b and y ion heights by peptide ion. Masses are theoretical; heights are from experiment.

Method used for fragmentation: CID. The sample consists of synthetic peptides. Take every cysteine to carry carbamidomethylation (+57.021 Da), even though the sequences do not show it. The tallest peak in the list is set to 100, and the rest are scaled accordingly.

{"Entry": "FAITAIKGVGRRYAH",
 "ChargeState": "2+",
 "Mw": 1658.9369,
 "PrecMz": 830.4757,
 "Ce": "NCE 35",
 "ions": [[332.197, 2, "b3"], [373.234, 5, "b7^2+"], [390.177, 5, "y3"], [433.245, 2, "b4"], [451.279, 2, "b9^2+"], [504.282, 12, "b5"], [522.297, 3, "y9^2+"], [546.278, 11, "y4"], [557.840, 2, "b11^2+"], [578.839, 5, "y10^2+"], [614.357, 6, "y11^2+"], [617.366, 9, "b6"], [635.891, 21, "b12^2+"], [664.881, 5, "y12^2+"], [702.379, 3, "y5"], [717.422, 20, "b13^2+"], [721.423, 3, "y13^2+"], [745.461, 5, "b7"], [752.941, 100, "b14^2+"], [756.942, 3, "y14^2+"], [759.401, 5, "y6"], [802.482, 6, "b8"], [901.551, 7, "b9"], [915.491, 5, "y8"], [958.572, 1, "b10"], [1043.586, 5, "y9"], [1114.673, 8, "b11"], [1156.670, 3, "y10"], [1270.774, 3, "b12"], [1504.875, 2, "b14"]]}

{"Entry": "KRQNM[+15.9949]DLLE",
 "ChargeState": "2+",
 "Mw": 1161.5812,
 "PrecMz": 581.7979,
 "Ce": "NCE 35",
 "ions": [[261.145, 9, "y2"], [285.203, 3, "b2"], [337.674, 2, "b5^2+"], [374.229, 4, "y3"], [395.187, 13, "b6^2+"], [413.262, 2, "b3"], [451.729, 36, "b7^2+"], [489.255, 3, "y4"], [508.271, 100, "b8^2+"], [517.750, 2, "y8^2+"], [527.305, 4, "b4"], [674.340, 5, "b5"], [789.367, 19, "b6"], [902.451, 12, "b7"], [1015.535, 2, "b8"], [1034.494, 2, "y8"]]}

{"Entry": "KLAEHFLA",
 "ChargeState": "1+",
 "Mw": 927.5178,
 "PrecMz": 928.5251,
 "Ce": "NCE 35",
 "ions": [[442.266, 3, "b4"], [487.266, 10, "y4"], [579.325, 22, "b5"], [616.309, 3, "y5"], [687.346, 7, "y6"], [726.393, 70, "b6"], [800.430, 9, "y7"], [839.477, 100, "b7"]]}